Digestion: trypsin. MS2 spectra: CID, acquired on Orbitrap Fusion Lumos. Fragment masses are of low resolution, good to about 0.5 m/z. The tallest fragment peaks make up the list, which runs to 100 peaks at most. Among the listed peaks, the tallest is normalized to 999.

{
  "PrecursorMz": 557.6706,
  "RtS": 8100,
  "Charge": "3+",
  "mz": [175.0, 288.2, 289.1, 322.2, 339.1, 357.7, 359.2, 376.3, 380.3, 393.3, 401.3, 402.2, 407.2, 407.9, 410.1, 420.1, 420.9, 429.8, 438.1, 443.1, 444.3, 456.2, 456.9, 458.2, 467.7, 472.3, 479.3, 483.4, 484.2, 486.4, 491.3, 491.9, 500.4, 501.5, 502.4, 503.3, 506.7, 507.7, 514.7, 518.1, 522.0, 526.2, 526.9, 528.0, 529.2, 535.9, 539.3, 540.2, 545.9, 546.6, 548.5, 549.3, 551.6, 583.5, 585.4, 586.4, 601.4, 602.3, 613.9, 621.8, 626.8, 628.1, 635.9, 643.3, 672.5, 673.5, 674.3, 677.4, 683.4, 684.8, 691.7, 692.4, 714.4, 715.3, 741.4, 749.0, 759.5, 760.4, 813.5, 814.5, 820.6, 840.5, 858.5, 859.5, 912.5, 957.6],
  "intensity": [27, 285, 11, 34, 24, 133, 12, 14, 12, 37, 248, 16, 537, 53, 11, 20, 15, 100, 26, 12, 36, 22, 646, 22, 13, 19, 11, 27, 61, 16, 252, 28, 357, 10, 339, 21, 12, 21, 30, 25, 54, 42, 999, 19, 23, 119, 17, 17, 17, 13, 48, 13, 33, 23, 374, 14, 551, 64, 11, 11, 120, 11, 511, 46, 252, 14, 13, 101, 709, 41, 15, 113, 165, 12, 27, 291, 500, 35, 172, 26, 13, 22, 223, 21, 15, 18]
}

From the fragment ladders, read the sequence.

A precursor at m/z 557.6706 with charge 3+ means a neutral mass of 1669.990 Da.

The y ladder begins at 19.018 (water plus a proton) and is read from the C-terminus:
y1 175.0: +156.0 = R
y2 288.2: +113.2 = L/I
y3 401.3: +113.1 = L/I
y4 502.4: +101.1 = T
y5 601.4: +99.0 = V
y6 672.5: +71.1 = A
y7 759.5: +87.0 = S
y8 858.5: +99.0 = V
What remains between the final y ion and the whole peptide (MH+)? 812.5 = an unresolved gap

Beginning at a proton (1.007), read the b ions from the N-terminus:
b ion 643.3: +642.3 = an unresolved gap
b ion 714.4: +71.1 = A
b ion 813.5: +99.1 = V

Together the steps give <gap 642.3>AVVSAVTLLR, with each open stretch written as its mass. L stands for leucine or isoleucine, which have the same mass.

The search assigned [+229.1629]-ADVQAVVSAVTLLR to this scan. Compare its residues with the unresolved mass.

[+229.1629]-ADVQ accounts for the 642.3 gap (calc. 642.354).
Peptide mass: 1669.993 Da (calculated).

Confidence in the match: very strong
Interpreted peaks:
| m/z | ion |
|---|---|
| 526.9 | b9-H2O(2+) |
| 683.4 | b12-H2O(2+) |
| 456.9 | b7(2+) |
| 601.4 | y5 |
| 407.2 | b6(2+) |
| 635.9 | b11(2+) |
| 759.5 | y7 |
| 585.4 | b10(2+) |
| 500.4 | b8(2+) |
| 502.4 | y4 |
| 749.0 | b13(2+) |
| 288.2 | y2 |
| 491.3 | b8-H2O(2+) |
| 672.5 | y6 |
| 401.3 | y3 |
| 858.5 | y8 |
| 813.5 | b6 |
| 714.4 | b5 |
| 357.7 | b5(2+) |
| 626.8 | b11-H2O(2+) |
| 535.9 | b9(2+) |
| 692.4 | b12(2+) |
| 429.8 | y8(2+) |
| 602.3 | y5 isotope |
| 484.2 | y4-H2O |
| 643.3 | b4 |
| 760.4 | y7 isotope |
| 175.0 | y1 |
| 741.4 | y7-H2O |
| 814.5 | b6 isotope |
| 840.5 | y8-H2O |
| 859.5 | y8 isotope |
| 503.3 | y4 isotope |
| 402.2 | y3 isotope |
| 673.5 | y6 isotope |
| 715.3 | b5 isotope |